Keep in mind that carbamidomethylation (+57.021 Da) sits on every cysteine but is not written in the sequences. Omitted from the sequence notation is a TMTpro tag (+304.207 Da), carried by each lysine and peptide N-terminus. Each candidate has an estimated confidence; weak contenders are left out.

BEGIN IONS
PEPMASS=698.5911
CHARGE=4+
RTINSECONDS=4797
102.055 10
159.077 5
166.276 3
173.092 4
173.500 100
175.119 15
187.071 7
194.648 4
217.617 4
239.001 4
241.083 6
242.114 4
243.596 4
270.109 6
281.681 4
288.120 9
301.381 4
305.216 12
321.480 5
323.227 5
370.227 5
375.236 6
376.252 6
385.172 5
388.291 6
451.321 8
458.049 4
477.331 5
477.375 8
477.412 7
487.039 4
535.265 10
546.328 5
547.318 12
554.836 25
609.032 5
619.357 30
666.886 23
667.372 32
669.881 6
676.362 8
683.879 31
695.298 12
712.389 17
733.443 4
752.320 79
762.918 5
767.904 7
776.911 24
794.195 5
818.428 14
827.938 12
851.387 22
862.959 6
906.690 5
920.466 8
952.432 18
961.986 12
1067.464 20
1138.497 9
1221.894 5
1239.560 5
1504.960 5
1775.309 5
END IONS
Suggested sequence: AGNEKEEGETADTVGCCSLR
Confidence: 99%
Monoisotopic mass: 2790.3410 Da
Error: -2.0 ppm
Intensity explained: 59%
Backbone bonds with an ion: 17 of 19
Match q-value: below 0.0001
Organism: Mus musculus
Residues the ladder does not order: G2-N3, S18-L19
Fragment matches: 102.06 immonium E; 159.08 int EG-CO; 173.09 int TA; 175.12 y1; 187.07 int EG; 270.11 int GET-H2O; 288.12 int GET; 305.22 tag ion; 375.24 y3; 376.25 b1; 535.27 y4; 546.33 b5-NH3++; 547.32 b3; 554.84 b5++; 619.36 b6++; 676.36 b4; 683.88 b7++; 695.30 y5; 712.39 b8++; 752.32 y6; 767.90 b9-H2O++; 776.91 b9++; 818.43 b10-H2O++; 851.39 y7; 862.96 b11++; 920.47 b12++; 952.43 y8; 961.99 b13-H2O++; 1067.46 y9; 1138.50 y10; 1239.56 y11

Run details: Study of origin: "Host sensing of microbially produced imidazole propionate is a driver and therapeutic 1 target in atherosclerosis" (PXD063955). Derived from Mus musculus. The protease used was trypsin. These are HCD spectra acquired on Orbitrap Fusion.